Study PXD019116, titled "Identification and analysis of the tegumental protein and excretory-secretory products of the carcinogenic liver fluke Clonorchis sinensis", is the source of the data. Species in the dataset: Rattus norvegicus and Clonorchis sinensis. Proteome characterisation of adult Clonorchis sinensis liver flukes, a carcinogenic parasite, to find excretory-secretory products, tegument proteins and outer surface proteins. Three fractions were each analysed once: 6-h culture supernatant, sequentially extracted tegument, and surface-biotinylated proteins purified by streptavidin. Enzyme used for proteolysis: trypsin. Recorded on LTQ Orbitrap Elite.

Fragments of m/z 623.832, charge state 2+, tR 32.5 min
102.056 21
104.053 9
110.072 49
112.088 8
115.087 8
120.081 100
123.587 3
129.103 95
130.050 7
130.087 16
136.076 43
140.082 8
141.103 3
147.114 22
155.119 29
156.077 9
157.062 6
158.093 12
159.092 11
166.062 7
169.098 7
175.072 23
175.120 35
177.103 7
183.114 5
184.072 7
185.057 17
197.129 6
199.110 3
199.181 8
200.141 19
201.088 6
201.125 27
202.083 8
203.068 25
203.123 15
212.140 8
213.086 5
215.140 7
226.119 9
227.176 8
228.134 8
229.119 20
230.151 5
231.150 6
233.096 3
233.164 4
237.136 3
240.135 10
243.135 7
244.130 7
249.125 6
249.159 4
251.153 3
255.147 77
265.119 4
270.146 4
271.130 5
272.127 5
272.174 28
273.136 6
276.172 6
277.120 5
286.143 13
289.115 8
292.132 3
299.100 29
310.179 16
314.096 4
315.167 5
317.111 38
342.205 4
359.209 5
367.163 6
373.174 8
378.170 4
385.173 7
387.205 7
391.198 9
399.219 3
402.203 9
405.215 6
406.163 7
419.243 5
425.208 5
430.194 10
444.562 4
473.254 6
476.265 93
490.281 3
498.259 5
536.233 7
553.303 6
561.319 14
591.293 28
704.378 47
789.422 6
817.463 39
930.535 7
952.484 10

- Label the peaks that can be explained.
  175.120  y1 +R
272.174  y2 +P
419.243  y3 +F
476.265  y4 +G
591.293  y5 +D
704.378  y6 +L
817.463  y7 +L
203.068  b2 +DS
317.111  b3 +N
430.194  b4 +L
158.093  y1-NH3
255.147  y2-NH3
185.057  b2-H2O
299.100  b3-H2O
175.072  a2
289.115  a3
402.203  a4
184.072  int(SN-H2O)
199.181  int(LL-CO)
200.141  int(NL-CO)
201.125  int(LD-CO)
202.083  int(SN)
227.176  int(LL)
228.134  int(NL)
229.119  int(LD)
286.143  int(LDG)
315.167  int(SNL)
342.205  int(LLD)
112.088  imm. R-NH3
120.081  imm. F

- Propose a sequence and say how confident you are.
  DSNLLLDGFPR
Certainty: 0.99
Alternative assignments: none

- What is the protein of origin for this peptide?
  GTP:AMP phosphotransferase, mitochondrial (AK3, Q564A6, Clonorchis sinensis), residues 87 to 97; the same sequence is also encoded elsewhere (other genes: 1).

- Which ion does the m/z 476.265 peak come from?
  mz=476.265; ion=y4; description=the last 4 residues (GFPR), charge 1+